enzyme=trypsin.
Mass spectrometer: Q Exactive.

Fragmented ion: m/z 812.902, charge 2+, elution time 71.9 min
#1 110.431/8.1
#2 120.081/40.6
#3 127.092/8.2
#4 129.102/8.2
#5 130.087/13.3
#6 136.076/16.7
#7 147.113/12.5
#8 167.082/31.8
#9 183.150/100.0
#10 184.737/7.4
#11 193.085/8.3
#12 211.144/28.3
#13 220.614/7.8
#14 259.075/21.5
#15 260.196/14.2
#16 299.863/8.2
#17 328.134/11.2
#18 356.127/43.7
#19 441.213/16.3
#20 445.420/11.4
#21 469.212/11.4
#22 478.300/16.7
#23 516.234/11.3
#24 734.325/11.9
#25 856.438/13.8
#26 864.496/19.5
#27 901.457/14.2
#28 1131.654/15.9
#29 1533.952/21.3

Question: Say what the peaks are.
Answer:
147.113 y1 +K
260.196 y2 +L
478.300 y4 +AF
864.496 y8
259.075 b2 +[Gln->pyro-Glu]-QM[Oxidation]
356.127 b3 +P
469.212 b4 +L
129.102 y1-H2O
130.087 y1-NH3
328.134 a3
120.081 imm(F)
136.076 imm(Y)

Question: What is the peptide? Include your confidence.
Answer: [Gln->pyro-Glu]-QM[Oxidation]PLYEESGLAFLK 0.99